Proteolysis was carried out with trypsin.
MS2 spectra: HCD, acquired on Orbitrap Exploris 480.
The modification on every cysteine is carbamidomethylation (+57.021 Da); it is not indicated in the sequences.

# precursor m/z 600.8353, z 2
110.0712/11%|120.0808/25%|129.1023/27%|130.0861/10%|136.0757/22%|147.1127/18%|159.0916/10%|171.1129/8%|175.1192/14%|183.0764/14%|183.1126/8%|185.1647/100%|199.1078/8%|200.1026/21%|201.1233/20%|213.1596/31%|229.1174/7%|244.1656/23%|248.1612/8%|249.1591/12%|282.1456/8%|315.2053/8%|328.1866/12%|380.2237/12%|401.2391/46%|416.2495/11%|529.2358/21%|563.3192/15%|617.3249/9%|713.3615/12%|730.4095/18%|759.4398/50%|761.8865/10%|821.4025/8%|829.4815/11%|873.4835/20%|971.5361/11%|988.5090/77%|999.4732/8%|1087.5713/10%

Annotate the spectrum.
147.1127 y1 +K, 244.1656 y2 +P, 315.2053 y3 +A, 416.2495 y4 +T, 563.3192 y5 +F, 759.4398 y7 +PV, 380.2237 y7 2+, 873.4835 y8 +N, 988.5090 y9 +D, 1087.5713 y10 +V, 213.1596 b2 +LV, 328.1866 b3 +D, 129.1023 y1-H2O, 130.0861 y1-NH3, 185.1647 a2, 120.0808 immonium F

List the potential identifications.
LVDNPVFTAPK
Conf.: firm

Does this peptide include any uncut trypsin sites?
The peptide contains none.

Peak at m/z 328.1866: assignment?
The peak at m/z 328.1866 belongs to b3, i.e. the first 3 residues (LVD), charge 1+.